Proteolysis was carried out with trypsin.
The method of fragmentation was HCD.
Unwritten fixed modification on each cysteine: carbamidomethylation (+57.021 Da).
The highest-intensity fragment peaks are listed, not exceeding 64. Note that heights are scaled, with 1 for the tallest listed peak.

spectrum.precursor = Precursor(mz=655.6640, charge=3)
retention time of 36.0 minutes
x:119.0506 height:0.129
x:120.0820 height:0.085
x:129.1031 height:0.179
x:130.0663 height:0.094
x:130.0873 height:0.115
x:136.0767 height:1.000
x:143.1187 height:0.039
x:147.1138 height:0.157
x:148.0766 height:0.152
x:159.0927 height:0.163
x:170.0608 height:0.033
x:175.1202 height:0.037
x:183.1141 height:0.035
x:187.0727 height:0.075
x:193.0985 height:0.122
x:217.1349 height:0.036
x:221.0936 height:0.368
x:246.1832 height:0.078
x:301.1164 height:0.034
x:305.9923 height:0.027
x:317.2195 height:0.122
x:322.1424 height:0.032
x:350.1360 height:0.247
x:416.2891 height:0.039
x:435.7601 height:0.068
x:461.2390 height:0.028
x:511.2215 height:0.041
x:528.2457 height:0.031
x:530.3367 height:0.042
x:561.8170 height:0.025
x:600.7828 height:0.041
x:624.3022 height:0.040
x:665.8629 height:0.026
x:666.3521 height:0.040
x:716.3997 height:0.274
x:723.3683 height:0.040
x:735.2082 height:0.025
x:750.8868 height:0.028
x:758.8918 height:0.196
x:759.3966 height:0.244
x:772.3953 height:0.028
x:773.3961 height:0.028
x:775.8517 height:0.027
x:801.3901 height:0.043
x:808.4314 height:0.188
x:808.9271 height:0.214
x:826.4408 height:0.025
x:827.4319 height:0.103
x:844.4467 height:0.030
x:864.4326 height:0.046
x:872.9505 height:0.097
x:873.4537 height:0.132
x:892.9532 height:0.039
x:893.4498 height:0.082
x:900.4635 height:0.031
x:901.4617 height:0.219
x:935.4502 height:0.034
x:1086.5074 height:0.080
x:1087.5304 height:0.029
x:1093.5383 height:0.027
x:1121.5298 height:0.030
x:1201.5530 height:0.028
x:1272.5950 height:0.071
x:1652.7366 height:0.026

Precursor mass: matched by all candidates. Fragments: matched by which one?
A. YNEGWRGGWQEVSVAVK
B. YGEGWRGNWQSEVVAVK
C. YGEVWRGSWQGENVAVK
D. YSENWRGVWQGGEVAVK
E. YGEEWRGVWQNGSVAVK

Answer: C

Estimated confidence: confident, 99%
What each peak is: 129.1031 is y1-H2O | 130.0873 is y1-NH3 | 136.0767 is immonium Y | 147.1138 is y1 | 159.0927 is immonium W | 187.0727 is int. GE | 193.0985 is a2 | 221.0936 is b2 | 246.1832 is y2 | 301.1164 is int. GEN | 317.2195 is y3 | 322.1424 is a3 | 350.1360 is b3 | 416.2891 is y4 | 530.3367 is y5 | 665.8629 is y12++ | 716.3997 is y7 | 758.8918 is y13++ | 759.3966 is y13++ 13C | 808.4314 is y14++ | 808.9271 is y14++ 13C | 826.4408 is y8-H2O | 827.4319 is y8-NH3 | 844.4467 is y8 | 864.4326 is y15-NH3++ | 872.9505 is y15++ | 873.4537 is y15++ 13C | 892.9532 is y16-NH3++ | 893.4498 is y16-NH3++ 13C | 901.4617 is y16++ | 935.4502 is b8 | 1121.5298 is b9